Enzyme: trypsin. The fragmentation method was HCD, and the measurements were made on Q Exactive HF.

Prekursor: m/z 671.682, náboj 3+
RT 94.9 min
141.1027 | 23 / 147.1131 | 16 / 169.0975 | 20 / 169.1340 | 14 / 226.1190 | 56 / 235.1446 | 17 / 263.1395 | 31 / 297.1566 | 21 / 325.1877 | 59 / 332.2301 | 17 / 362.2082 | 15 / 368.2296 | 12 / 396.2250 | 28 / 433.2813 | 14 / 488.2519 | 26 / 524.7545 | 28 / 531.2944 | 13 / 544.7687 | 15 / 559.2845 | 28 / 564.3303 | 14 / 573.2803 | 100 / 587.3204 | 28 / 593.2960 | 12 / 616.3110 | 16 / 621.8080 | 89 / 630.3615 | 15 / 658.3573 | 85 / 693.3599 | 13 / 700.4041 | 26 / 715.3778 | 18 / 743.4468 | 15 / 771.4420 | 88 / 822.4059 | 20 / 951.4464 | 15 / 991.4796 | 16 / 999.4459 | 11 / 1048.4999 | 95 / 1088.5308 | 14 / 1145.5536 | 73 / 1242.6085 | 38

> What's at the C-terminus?
K = lysine.

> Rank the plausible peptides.
APQVYVLPPPEEEMTK[Carbamidomethyl]K, probability 90%

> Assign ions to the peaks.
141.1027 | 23 [a2] / 147.1131 | 16 [y1] / 169.0975 | 20 [b2] / 169.1340 | 14 [?] / 226.1190 | 56 [internal PQ] / 235.1446 | 17 [internal VY-CO] / 263.1395 | 31 [internal VY] / 297.1566 | 21 [b3] / 325.1877 | 59 [internal PQV] / 332.2301 | 17 [y2] / 362.2082 | 15 [internal VYV] / 368.2296 | 12 [a4] / 396.2250 | 28 [b4] / 433.2813 | 14 [y3] / 488.2519 | 26 [internal PQVY] / 524.7545 | 28 [y8++] / 531.2944 | 13 [a5] / 544.7687 | 15 [?] / 559.2845 | 28 [b5] / 564.3303 | 14 [?] / 573.2803 | 100 [y9++] / 587.3204 | 28 [internal PQVYV] / 593.2960 | 12 [?] / 616.3110 | 16 [?] / 621.8080 | 89 [y10++] / 630.3615 | 15 [a6] / 658.3573 | 85 [b6] / 693.3599 | 13 [y5] / 700.4041 | 26 [internal PQVYVL] / 715.3778 | 18 [?] / 743.4468 | 15 [a7] / 771.4420 | 88 [b7] / 822.4059 | 20 [y6] / 951.4464 | 15 [y7] / 991.4796 | 16 [?] / 999.4459 | 11 [?] / 1048.4999 | 95 [y8] / 1088.5308 | 14 [?] / 1145.5536 | 73 [y9] / 1242.6085 | 38 [y10]

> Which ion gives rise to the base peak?
The annotation at m/z 573.2803 is y9++, which stands for the last 9 residues (PPEEEMTKK), charge 2+.

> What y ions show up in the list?
y1, y2, y3, y5, y6, y7, y8, y9 and y10.

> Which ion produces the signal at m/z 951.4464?
m/z: 951.4464 | Ion: y7 | Description: the last 7 residues (EEEMTKK), charge 1+

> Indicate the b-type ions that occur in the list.
b2, b3, b4, b5, b6 and b7.